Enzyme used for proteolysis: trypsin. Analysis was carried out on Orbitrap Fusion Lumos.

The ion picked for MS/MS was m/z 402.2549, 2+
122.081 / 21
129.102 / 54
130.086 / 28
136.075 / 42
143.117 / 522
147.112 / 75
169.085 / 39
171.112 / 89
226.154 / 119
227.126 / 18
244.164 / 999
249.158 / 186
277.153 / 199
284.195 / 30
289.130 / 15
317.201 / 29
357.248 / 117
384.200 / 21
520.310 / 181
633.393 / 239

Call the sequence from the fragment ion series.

The precursor ion (m/z 402.2549, charge 2+) has a neutral mass of 802.495 Da.

Series: y; read from: C-terminus; start: water plus a proton (19.018):
y1 147.112: +128.094 = K
y2 244.164: +97.052 = P
y3 357.248: +113.084 = L/I
y4 520.310: +163.062 = Y
y5 633.393: +113.083 = L/I
Mass difference, last y ion to MH+: 170.11 = possibly A + V, or G + L/I

b ladder (N-terminus first), start = proton (1.007):
b2 171.112: +170.105 = possibly A + V, or G + L/I
b3 284.195: +113.083 = L/I

These steps get as far as <gap 170.105>LYLPK, leaving the gaps open. Read L as L or I.

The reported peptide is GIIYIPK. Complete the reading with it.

Gap 170.105 -> GI (170.106)
Its calculated mass is 802.495 Da, and the precursor gives 802.495.

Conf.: 95%
Explained peaks:
mz,ion
129.102,y1-H2O
130.086,y1-NH3
136.075,Imm-Y
143.117,a2
147.112,y1
171.112,b2
226.154,y2-H2O
244.164,y2
249.158,internal-IY-CO
277.153,internal-IY
284.195,b3
317.201,y5++
357.248,y3
520.310,y4
633.393,y5